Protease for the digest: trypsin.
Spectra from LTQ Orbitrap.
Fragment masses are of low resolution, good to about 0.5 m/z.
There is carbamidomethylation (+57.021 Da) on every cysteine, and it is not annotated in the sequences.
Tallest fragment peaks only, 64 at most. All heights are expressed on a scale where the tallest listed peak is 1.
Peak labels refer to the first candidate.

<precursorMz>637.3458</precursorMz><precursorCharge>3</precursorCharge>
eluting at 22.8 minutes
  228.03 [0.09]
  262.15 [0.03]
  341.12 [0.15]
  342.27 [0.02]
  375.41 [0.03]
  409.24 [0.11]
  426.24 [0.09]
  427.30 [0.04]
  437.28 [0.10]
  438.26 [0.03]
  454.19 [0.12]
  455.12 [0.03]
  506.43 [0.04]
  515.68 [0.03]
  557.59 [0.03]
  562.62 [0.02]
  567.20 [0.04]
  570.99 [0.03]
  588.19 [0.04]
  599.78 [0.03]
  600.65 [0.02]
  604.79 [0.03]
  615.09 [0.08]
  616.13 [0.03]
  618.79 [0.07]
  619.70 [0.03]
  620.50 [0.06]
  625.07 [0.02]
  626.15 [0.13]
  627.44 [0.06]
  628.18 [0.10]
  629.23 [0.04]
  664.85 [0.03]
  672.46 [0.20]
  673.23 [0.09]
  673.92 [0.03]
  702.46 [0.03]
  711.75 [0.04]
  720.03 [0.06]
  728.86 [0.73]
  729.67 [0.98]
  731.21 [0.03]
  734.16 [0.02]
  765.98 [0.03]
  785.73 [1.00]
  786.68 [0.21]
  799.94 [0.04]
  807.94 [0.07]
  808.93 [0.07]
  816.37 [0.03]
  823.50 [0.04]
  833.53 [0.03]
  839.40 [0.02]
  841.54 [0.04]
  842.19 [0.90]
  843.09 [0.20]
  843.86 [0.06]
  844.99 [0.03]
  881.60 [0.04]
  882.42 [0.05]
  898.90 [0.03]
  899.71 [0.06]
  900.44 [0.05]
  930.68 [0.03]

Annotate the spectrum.
228.03 = b2+; 341.12 = b3+; 426.24 = a4+; 437.28 = b4-NH3+; 438.26 = b4-NH3+ 13C; 454.19 = b4+; 455.12 = b4+ 13C; 567.20 = b5+; 615.09 = y12++; 672.46 = y13++; 728.86 = y14++; 785.73 = y15++; 842.19 = y16++; 882.42 = b17++; 898.90 = y17++

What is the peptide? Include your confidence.
LNLILDDGGDLTSLVHSK (high, 99%)

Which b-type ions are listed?
b2, b3, b4, b5 and b17.

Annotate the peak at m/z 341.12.
The identity of the m/z 341.12 peak is b3+: the first 3 residues (LNL), charge 1+.